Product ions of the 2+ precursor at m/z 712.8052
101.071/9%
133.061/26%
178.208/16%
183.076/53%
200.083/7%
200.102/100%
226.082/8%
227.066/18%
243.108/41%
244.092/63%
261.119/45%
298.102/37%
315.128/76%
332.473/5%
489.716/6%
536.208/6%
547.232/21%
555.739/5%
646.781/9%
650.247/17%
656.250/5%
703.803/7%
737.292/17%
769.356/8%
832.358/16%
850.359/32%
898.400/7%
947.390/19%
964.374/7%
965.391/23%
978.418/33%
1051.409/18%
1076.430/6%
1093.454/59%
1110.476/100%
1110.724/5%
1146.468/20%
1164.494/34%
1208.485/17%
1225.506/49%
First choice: AQDPDEGHNSIQN
Probability: 99%
Molecular formula: C56H85N19O25
Error: -0.4 ppm
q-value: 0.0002
Observed mass: 1423.596 Da
Ion assignments: 1110.476 [y10]; 200.102 [b2]; 315.128 [b3]; 244.092 [y2-NH3]; 1093.454 [y10-NH3]; 183.076 [b2-NH3]; 1225.506 [y11]; 261.119 [y2]; 243.108 [y2-H2O]; 298.102 [b3-NH3]; 1164.494 [b11]; 133.061 [y1]; 547.232 [y10-NH3++]; 1146.468 [b11-H2O]; 1051.409 [b10]; 1208.485 [y11-NH3]; 650.247 [int(PDEGHN)]; 101.071 [Q immonium]; 646.781 [b12++]; 769.356 [y7]; 898.400 [y8]; 703.803 [parent-H2O++]; 964.374 [b9]; 536.208 [int(PDEGH)]; 555.739 [y10++]; 656.250 [b6]

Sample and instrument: Conditions of this sample: run type: standard; material: synthetic tryptic peptide pool. Recorded with HCD fragmentation (instrument: Orbitrap Fusion ETD). Sample: chemically synthesised peptides.